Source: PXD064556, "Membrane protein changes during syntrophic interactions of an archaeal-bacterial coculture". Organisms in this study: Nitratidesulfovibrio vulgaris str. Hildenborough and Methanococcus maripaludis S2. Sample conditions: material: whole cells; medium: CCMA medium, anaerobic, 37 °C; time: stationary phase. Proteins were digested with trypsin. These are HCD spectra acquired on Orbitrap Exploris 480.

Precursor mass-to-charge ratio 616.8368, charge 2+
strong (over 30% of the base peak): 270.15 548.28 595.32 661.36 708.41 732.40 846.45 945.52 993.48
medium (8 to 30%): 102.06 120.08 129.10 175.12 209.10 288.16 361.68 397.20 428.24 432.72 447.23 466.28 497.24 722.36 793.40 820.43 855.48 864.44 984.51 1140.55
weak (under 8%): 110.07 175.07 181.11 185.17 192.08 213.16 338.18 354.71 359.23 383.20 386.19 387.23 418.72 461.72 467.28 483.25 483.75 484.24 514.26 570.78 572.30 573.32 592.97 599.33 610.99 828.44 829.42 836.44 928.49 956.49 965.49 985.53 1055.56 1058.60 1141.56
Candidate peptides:
1. SSLVNALTGTNR: 0.99
Modified residues: none; Formula: C50H89N17O19; Error: +5.7 ppm; Matched intensity: 46%; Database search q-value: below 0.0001; Order taken from the database: G9-N11
Assigned peaks: 175.12: y1 | 447.23: y4 | 548.28: y5 | 661.36: y6 | 732.40: y7 | 846.45: y8 | 945.52: y9 | 1058.60: y10 | 573.32: y11 2+ | 175.07: b2 | 288.16: b3 | 387.23: b4 | 572.30: b6 | 828.44: y8-H2O | 829.42: y8-NH3 | 928.49: y9-NH3 | 270.15: b3-H2O | 484.24: b5-NH3 | 359.23: a4 | 185.17: int LV-CO | 213.16: int LV
Apparently also in the isolation window: AHLREDAAEFLEKYR (3+, m/z 616.65): 209.10: b2 | 338.18: y2 | 466.28: y3 | 595.32: y4 | 708.41: y5 | 722.36: b6 | 793.40: b7 | 855.48: y6 | 864.44: b8 | 984.51: y7 | 993.48: b9 | 1055.56: y8 | 1140.55: b10